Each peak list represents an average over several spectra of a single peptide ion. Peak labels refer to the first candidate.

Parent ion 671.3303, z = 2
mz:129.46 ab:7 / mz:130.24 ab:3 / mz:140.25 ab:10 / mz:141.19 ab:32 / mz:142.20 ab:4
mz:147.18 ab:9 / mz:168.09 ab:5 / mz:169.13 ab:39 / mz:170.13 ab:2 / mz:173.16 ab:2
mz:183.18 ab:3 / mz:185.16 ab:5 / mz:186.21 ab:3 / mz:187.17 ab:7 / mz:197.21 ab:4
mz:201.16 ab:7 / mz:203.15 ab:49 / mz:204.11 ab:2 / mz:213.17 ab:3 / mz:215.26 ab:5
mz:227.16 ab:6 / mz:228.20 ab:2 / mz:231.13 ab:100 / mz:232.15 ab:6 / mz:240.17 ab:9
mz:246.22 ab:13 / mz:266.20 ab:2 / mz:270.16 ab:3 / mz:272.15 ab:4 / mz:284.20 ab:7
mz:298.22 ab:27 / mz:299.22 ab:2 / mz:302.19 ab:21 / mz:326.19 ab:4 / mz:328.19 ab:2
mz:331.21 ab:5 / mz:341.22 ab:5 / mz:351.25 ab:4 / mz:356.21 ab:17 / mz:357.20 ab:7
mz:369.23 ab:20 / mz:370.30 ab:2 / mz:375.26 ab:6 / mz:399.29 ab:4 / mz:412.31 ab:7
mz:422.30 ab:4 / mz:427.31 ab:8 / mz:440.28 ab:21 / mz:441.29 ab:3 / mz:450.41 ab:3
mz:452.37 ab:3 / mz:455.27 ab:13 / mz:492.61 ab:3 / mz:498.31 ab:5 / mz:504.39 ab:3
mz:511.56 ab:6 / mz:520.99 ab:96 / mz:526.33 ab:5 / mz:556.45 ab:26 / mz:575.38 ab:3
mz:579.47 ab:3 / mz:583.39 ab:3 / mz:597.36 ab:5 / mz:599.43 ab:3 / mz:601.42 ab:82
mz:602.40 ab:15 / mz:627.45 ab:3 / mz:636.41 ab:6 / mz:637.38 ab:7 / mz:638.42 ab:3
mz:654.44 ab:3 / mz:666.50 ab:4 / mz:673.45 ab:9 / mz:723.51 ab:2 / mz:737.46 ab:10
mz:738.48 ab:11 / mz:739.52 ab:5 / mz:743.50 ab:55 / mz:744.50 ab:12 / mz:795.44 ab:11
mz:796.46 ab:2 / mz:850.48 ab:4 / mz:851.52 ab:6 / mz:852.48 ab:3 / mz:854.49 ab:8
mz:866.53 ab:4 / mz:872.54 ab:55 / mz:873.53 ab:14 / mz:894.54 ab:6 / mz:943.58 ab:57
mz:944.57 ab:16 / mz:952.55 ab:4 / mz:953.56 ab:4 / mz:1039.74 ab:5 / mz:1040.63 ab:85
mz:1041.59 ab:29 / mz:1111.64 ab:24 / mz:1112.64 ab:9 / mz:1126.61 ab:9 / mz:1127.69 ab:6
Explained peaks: 147.18 [y1], 246.22 [y2], 375.26 [y3], 504.39 [y4], 601.42 [y5], 743.50 [y7], 872.54 [y8], 943.58 [y9], 1040.63 [y10], 520.99 [y10++], 1111.64 [y11], 556.45 [y11++], 231.13 [b2], 302.19 [b3], 399.29 [b4], 599.43 [b6], 583.39 [y5-H2O], 654.44 [y6-H2O], 854.49 [y8-H2O], 213.17 [b2-H2O], 284.20 [b3-H2O], 452.37 [b5-H2O], 723.51 [b8-H2O], 203.15 [a2], 602.40 [y5 isotope], 744.50 [y7 isotope], 873.53 [y8 isotope], 944.57 [y9 isotope], 1041.59 [y10 isotope], 1112.64 [y11 isotope]
Peptide call: TEAPAEAAPEEVK
Est. probability: 0.99
Mods: none | Elemental formula: C57H92N14O23 | Theoretical neutral mass: 1340.6460 Da | Share of listed intensity explained: 63% | Order taken from the database: T1-E2

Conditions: Taxonomy: Zea mays. Peptides were fragmented with HCD. Fragment masses are of low resolution, good to about 0.5 m/z.